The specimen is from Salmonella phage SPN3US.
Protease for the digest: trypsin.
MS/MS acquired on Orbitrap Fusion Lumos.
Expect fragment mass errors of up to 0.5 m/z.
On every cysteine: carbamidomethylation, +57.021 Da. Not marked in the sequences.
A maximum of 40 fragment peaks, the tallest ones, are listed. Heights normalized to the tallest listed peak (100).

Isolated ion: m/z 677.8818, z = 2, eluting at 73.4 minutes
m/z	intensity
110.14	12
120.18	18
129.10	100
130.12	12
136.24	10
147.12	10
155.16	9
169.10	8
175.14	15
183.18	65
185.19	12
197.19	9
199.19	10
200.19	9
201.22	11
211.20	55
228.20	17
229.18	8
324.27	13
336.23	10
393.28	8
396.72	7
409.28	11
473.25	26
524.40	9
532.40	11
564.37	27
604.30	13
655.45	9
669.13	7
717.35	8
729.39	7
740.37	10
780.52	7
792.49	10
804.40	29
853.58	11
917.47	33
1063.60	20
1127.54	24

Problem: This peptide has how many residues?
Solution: Length: 12 residues.

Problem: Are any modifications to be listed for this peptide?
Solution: Yes. Modification entry: oxidation on M10.

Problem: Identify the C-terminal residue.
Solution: Residue: leucine or isoleucine (L/I).

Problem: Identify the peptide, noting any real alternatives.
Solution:
* KVPIISLMHM[Oxidation]GL (0.95)

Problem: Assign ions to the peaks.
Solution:
  336.23 y3 +M[Oxidation]GL
  473.25 y4 +H
  604.30 y5 +M
  717.35 y6 +L
  804.40 y7 +S
  917.47 y8 +I
  1127.54 y10 +PI
  564.37 y10²⁺
  228.20 b2 +KV
  211.20 b2-NH3
  669.13 parent-H2O²⁺
  110.14 Imm-H

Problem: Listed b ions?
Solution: b2.

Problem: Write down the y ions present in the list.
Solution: y3, y4, y5, y6, y7, y8 and y10.

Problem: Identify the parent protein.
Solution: Uncharacterized protein (SPN3US_0184, G5DES7), residues 155 to 166.

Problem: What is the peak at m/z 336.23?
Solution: m/z 336.23 is assigned as y3, that is, the last 3 residues (MGL), charge 1+.